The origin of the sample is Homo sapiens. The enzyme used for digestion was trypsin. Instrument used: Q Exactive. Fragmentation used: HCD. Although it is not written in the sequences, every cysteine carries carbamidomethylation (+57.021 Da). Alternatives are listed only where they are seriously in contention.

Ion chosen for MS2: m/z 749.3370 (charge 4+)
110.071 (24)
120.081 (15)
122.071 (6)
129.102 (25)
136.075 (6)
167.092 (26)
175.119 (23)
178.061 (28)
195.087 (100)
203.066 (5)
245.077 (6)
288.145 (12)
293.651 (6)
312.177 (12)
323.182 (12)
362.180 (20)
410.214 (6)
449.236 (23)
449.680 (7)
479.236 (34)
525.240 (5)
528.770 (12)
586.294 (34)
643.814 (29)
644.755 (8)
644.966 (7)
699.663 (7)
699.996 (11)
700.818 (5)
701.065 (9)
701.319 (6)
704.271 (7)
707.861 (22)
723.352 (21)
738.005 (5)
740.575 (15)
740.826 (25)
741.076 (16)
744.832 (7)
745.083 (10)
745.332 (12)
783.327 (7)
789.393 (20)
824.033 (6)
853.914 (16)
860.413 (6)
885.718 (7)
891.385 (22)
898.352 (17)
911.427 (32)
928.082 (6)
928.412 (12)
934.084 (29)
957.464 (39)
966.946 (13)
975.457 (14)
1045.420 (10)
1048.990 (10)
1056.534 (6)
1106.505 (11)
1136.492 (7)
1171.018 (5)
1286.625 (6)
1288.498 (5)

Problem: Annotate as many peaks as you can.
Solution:
175.119	y1 +R
312.177	y2 +H
449.236	y3 +H
586.294	y4 +H
293.651	y4²⁺
723.352	y5 +H
362.180	y5²⁺
860.413	y6 +H
957.464	y7 +P
479.236	y7²⁺
1056.534	y8 +V
528.770	y8²⁺
1286.625	y10 +TE
643.814	y10²⁺
707.861	y11²⁺ +K
789.393	y12²⁺ +Y
853.914	y13²⁺ +E
911.427	y14²⁺ +D
975.457	y15²⁺ +Q
1048.990	y16²⁺ +F
699.663	y16³⁺
1106.505	y17²⁺ +D
738.005	y17³⁺
1171.018	y18²⁺ +E
824.033	y19³⁺ +E
891.385	y21³⁺ +SD
934.084	y22³⁺ +K
700.818	y22⁴⁺
195.087	b2 +GH
323.182	b3 +K
410.214	b4 +S
525.240	b5 +D
783.327	b7 +EE
898.352	b8 +D
449.680	b8²⁺
1045.420	b9 +F
1288.498	b11 +QD
644.755	b11²⁺
1136.492	b19²⁺
966.946	y15-NH3²⁺
167.092	a2
744.832	p-H2O⁴⁺
745.083	p-NH3⁴⁺
203.066	SD internal
245.077	DE internal
110.071	Imm-H
120.081	Imm-F
136.075	Imm-Y
699.996	y16³⁺ M+1
701.065	y22⁴⁺ M+1
701.319	y22⁴⁺ M+2
745.332	p-NH3⁴⁺ M+1

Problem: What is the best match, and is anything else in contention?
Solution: GHKSDEEDFQDEYKTEVPHHHHHR
Chance of being right: 0.99